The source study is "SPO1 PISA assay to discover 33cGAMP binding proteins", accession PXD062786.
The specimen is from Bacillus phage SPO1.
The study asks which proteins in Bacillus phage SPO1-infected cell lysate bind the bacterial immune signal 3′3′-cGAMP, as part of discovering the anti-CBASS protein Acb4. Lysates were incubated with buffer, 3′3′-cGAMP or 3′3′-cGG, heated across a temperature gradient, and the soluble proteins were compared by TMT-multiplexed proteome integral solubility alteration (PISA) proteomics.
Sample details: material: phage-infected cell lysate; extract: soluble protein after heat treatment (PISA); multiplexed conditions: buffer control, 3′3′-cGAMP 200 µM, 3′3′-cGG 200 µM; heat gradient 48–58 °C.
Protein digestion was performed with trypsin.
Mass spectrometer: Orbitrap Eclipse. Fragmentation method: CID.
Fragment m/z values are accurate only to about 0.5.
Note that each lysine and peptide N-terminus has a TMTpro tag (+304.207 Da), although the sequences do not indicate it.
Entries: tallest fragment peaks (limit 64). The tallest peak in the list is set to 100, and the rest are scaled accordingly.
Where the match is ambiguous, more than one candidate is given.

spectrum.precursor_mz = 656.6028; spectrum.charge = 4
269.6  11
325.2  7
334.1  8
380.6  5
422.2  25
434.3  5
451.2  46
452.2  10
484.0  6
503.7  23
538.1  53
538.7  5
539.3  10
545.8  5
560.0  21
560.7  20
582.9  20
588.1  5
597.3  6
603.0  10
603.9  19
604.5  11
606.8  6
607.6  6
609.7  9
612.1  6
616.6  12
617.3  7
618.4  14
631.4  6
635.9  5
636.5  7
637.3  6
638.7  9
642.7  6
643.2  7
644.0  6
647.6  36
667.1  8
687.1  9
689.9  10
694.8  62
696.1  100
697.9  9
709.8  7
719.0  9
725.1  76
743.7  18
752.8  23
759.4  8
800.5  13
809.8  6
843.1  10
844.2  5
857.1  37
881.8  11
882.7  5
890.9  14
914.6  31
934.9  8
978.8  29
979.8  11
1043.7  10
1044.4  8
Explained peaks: y1 = 451.2, y2 = 538.1, y2(2+) = 269.6, y3 = 667.1, y3(2+) = 334.1, y8(2+) = 618.4, y10(2+) = 752.8, y12(2+) = 890.9, b2 = 597.3, b4 = 843.1, b8(2+) = 694.8, b11(2+) = 857.1, b12(2+) = 914.6, b13(2+) = 978.8, b14(2+) = 1043.7, y12-H2O(2+) = 881.8, b3 or y9(2+) = 696.1, b9(2+) or y10-H2O(2+) = 743.7, b10(2+) or y11-H2O(2+) = 800.5, y1+i = 452.2, b4+i = 844.2
Best hit: YEVM(ox)YIIRPNIDEESK
Confidence in the match: 99%
Modified residues: oxidation on M4 | Molecular formula: C105[13C]14H189N23[15N]4O36S | Mass error: -1.5 ppm | Matched intensity: 51% | Bonds covered: 9 of 15 | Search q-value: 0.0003 | Measured neutral mass: 2622.382 Da | Residues whose order the peaks leave open: Y1-E2, V3-M4, Y5-I6, I7-R8, P9-I11